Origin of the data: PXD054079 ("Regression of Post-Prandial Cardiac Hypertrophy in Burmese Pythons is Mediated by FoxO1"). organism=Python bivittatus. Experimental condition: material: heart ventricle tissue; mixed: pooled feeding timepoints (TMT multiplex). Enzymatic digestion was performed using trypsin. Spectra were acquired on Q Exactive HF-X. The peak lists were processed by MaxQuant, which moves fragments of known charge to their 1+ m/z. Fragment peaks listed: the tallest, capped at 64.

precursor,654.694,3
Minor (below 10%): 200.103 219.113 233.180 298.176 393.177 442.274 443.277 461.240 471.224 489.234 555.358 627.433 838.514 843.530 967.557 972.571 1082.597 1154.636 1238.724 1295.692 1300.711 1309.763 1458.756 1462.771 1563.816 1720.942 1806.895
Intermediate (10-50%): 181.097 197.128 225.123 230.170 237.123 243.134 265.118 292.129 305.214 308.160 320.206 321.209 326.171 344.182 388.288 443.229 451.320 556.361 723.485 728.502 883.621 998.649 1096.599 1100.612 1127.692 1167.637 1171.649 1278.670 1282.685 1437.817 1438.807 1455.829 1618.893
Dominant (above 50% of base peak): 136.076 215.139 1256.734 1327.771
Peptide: ELTYQAEEDK[+304.2071]K[+304.2071]
ID confidence: 99%
Other possibilities: n/a
Formula: C74[13C]14H142N16[15N]4O29; Monoisotopic mass: 1961.0603 Da; Source protein: Myosin heavy chain, cardiac muscle isoform isoform X3 (LOC103050634, A0A9F2QWV4); Residues: 1939-1949; Species: Python bivittatus
Fragment matches: 451.320 (y1), 883.621 (y2), 998.649 (y3), 1127.692 (y4), 1256.734 (y5), 1327.771 (y6), 1455.829 (y7), 1618.893 (y8), 243.134 (b2), 344.182 (b3), 1238.724 (y5-H2O), 1309.763 (y6-H2O), 1437.817 (y7-H2O), 1438.807 (y7-NH3), 225.123 (b2-H2O), 326.171 (b3-H2O), 489.234 (b4-H2O), 215.139 (a2), 200.103 (QA internal), 237.123 (TY-CO internal), 265.118 (TY internal), 292.129 (YQ internal), 393.177 (TYQ internal), 136.076 (imm(Y)), 305.214 (intact tag)